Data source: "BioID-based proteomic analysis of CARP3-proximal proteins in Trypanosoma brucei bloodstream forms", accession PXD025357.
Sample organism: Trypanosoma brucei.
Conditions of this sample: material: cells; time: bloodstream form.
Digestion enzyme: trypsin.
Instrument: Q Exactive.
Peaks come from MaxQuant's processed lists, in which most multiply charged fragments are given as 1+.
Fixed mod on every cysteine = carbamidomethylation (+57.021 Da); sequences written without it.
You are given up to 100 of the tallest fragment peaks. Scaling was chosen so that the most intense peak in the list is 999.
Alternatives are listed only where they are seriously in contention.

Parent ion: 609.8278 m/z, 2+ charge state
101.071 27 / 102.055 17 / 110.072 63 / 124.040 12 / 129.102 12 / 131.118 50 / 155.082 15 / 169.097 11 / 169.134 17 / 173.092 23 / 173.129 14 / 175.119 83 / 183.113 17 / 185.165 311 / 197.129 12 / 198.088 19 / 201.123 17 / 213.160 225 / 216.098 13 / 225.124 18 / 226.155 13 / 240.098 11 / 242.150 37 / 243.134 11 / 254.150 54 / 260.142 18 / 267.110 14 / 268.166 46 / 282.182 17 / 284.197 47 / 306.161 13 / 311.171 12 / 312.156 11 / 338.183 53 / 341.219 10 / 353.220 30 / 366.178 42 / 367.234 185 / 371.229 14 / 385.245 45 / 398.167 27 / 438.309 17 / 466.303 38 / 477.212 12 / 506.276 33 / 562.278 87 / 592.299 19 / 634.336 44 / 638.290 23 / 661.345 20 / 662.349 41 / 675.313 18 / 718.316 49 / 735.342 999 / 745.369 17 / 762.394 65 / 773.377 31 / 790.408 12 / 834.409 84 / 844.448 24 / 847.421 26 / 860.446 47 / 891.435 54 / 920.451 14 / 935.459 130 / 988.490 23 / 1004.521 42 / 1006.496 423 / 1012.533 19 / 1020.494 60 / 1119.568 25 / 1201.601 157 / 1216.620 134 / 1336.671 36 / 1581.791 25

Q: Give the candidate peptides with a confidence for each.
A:
  VIATVPGNEYR | 99%

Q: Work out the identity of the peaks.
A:
102.06: imm. E
155.08: internal PG
169.13: internal VP-CO
173.09: internal AT
173.13: internal TV-CO
175.12: y1+
183.11: internal TV-H2O
185.17: a2+
197.13: internal VP
201.12: internal TV
213.16: b2+
254.15: internal VPG
284.20: b3+
338.18: y2+
367.23: b4-H2O+
385.25: b4+
398.17: internal PGNE
466.30: b5-H2O+
638.29: y5+
718.32: y6-NH3+
735.34: y6+
834.41: y7+
935.46: y8+
988.49: y9-H2O+
1006.50: y9+

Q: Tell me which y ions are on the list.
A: y1, y2, y5, y6, y7, y8 and y9.

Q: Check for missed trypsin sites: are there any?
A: None.

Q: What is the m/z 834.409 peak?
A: mz=834.409; ion=y7+; description=the last 7 residues (VPGNEYR), charge 1+

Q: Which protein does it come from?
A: Vesicle-associated membrane protein, putative (Tb05.6E7.260, Q57UB0), residues 33 to 43.